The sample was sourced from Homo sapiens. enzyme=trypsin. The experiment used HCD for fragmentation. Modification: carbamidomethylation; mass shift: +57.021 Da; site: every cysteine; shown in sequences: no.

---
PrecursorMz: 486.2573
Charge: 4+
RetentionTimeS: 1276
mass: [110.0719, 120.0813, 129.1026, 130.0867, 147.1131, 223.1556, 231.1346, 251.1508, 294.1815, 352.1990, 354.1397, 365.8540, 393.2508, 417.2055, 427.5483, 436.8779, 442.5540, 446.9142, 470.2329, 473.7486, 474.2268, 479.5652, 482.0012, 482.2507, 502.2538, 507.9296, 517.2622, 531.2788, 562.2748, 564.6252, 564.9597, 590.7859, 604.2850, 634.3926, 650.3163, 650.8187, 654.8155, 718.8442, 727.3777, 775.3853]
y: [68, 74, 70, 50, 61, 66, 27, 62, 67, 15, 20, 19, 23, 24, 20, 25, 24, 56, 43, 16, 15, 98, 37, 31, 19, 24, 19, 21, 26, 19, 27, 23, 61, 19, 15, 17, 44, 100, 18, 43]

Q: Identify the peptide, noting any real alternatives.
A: HITHDERPHGQQIVFK (0.99)

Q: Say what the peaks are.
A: 110.0719 immonium H | 120.0813 immonium F | 129.1026 y1-H2O | 130.0867 y1-NH3 | 147.1131 y1 | 223.1556 a2 | 251.1508 b2 | 294.1815 y2 | 352.1990 b3 | 354.1397 THD internal | 393.2508 y3 | 436.8779 b11^3 | 446.9142 y11^3 | 479.5652 b12^3 | 482.0012 prec-NH3^4 | 482.2507 prec-NH3^4 M+1 | 517.2622 b13^3 | 562.2748 b9^2 | 564.6252 y14^3 | 564.9597 y14^3 M+1 | 590.7859 b10^2 | 604.2850 b5 | 634.3926 y5 | 654.8155 b11^2 | 718.8442 b12^2 | 727.3777 y12^2 | 775.3853 b13^2

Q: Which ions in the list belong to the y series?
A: y1, y2, y3, y5, y11, y12 and y14.